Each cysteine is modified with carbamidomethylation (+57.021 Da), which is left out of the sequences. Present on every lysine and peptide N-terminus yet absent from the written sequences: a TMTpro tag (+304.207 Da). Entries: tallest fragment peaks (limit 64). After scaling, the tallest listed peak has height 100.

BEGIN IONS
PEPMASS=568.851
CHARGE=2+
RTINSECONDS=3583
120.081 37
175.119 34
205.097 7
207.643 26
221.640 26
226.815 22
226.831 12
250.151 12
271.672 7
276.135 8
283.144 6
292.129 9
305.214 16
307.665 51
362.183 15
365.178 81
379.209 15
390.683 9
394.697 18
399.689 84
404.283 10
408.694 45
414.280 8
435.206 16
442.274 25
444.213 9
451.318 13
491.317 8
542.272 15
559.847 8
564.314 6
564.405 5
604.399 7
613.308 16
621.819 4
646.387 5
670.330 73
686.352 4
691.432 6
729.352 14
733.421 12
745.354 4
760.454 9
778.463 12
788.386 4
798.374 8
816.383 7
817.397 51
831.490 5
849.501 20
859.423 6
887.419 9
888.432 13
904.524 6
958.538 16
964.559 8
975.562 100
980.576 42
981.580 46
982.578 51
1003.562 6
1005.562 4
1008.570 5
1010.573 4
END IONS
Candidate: VSLSSALR (high)
Mods: only the fixed ones
Formula: C43[13C]7H90N12[15N]2O15
Calculated monoisotopic mass: 1135.6886 Da
Backbone bonds with an ion: 7 of 7
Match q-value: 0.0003
Organism: Bdellovibrio bacteriovorus
Order taken from the database: none
Peak identities:
  175.119 y_1
  646.387 y_6
  733.421 y_7
  404.283 b_1
  491.317 b_2
  604.399 b_3
  691.432 b_4
  778.463 b_5
  849.501 b_6
  760.454 b_5-18
  831.490 b_6-18
  559.847 precursor-18^2
  305.214 whole tag
Probably co-isolated: HGDDSAFGAYFGR, 3+, precursor 568.61. Ions: y_3 379.209, y_4 542.272, y_5 613.308, y_6 670.330, b_4 729.352, b_5 816.383, y_7 817.397, b_6 887.419, y_8 888.432

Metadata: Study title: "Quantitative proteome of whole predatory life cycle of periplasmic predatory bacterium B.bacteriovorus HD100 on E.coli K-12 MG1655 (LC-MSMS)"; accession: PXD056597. Species of origin: Bdellovibrio bacteriovorus HD100. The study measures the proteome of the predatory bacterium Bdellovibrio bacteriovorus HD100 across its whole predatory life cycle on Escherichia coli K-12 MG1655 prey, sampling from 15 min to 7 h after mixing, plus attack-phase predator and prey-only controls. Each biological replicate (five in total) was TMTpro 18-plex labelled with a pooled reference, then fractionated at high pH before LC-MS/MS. Recorded for this sample: strain: HD100 and K-12 MG1655; material: cell pellet; genotype: wild type; medium: Ca/HEPES buffer. Peptides were generated by digestion with trypsin. Mass spectrometer: Orbitrap Fusion Lumos.